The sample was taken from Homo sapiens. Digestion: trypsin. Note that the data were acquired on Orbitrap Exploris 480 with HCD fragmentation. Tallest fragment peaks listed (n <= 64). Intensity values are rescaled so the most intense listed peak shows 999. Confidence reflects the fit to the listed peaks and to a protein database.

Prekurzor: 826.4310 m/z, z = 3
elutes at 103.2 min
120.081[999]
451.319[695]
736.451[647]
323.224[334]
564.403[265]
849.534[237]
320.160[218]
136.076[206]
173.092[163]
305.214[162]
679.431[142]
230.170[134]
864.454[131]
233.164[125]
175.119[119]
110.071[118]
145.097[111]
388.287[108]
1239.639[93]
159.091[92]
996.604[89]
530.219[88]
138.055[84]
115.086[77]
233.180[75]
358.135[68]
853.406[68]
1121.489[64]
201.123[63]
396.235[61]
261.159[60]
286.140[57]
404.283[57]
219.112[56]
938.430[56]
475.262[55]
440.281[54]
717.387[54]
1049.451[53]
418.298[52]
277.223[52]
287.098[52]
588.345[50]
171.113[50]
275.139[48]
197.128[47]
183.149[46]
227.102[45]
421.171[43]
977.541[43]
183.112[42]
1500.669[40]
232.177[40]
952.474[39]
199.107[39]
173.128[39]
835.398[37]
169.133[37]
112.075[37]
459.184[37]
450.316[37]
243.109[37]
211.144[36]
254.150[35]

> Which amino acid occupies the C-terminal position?
Lysine, symbol K.

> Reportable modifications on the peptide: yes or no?
Yes, the peptide bears a TMTpro tag on K21.

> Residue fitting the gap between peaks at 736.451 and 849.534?
The separation is 113.083, consistent with leucine or isoleucine (L/I) at residue mass 113.084.

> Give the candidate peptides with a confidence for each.
TAFISDFAVTADGNAFIGDIK[TMTpro], probability 99%

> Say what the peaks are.
120.081 = immonium F, 145.097 = a2, 171.113 = int AV, 173.092 = b2, 173.128 = int IS-CO, 183.112 = int IS-H2O, 201.123 = int IS, 219.112 = int AF, 233.164 = int FI-CO, 243.109 = int GNA, 261.159 = int FI, 286.140 = int IGD, 287.098 = int DGN, 305.214 = intact tag, 320.160 = b3, 358.135 = int ADGN, 421.171 = int SDFA, 451.319 = y1, 564.403 = y2, 679.431 = y3, 736.451 = y4, 835.398 = b8-H2O, 849.534 = y5, 853.406 = b8, 952.474 = b9, 996.604 = y6

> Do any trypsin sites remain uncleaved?
It has none.

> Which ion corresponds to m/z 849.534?
m/z 849.534 is assigned as y5, that is, the last 5 residues (IGDIK), charge 1+.

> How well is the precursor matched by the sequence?
Compared with the calculated m/z (826.4343), the error amounts to -4.0 ppm.

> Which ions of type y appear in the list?
y1, y2, y3, y4, y5 and y6.